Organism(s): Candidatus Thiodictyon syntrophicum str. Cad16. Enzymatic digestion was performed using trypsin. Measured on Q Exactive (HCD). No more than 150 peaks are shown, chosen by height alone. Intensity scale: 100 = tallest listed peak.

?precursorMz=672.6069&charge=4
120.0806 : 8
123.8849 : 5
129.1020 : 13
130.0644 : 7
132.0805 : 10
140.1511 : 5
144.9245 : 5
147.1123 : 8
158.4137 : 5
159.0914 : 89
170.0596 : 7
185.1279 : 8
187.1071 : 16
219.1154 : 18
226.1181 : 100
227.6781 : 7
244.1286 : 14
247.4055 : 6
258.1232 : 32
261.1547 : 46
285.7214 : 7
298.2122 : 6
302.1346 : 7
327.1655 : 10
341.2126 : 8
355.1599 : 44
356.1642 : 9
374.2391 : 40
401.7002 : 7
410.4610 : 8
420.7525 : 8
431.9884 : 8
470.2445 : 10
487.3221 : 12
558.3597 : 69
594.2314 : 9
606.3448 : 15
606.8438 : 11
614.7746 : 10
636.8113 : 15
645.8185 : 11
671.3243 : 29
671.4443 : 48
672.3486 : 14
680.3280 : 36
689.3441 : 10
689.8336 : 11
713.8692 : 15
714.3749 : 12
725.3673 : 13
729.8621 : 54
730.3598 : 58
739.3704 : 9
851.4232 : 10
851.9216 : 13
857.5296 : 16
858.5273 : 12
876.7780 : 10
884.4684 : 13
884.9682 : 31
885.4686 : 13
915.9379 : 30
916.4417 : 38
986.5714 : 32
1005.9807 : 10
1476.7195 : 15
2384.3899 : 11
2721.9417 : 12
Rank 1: IPNTHLVM[Oxidation]HGSSSVPQEWLAIINK
Confidence in the match: 0.90
Runners-up: none
Mods: oxidation on M8
Formula: C120H191N33O35S
Explained intensity: 65%
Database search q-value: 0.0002
Protein's organism: Candidatus Thiodictyon
Residues the ladder does not order: I1-S12, P15-Q16, W18-L19
Peak identities:
226.1181	PQ internal
159.0914	imm. W
558.3597	y5
730.3598	b14-NH3++
729.8621	b14-H2O++
261.1547	y2
355.1599	PQE internal
374.2391	y3
916.4417	b17++ isotope
680.3280	b13-H2O++
986.5714	y8
915.9379	b17++
187.1071	SV internal
857.5296	y7
1476.7195	b14
636.8113	b12-H2O++
606.3448	y10++
244.1286	y2-NH3
129.1020	y1-H2O
851.9216	b16++ isotope
487.3221	y4
858.5273	y7 isotope
606.8438	y10++ isotope
645.8185	b12++
851.4232	b16++
689.3441	b13++
356.1642	PQE internal isotope
420.7525	y7-NH3++
147.1123	y1
185.1279	LA internal
298.2122	LAI internal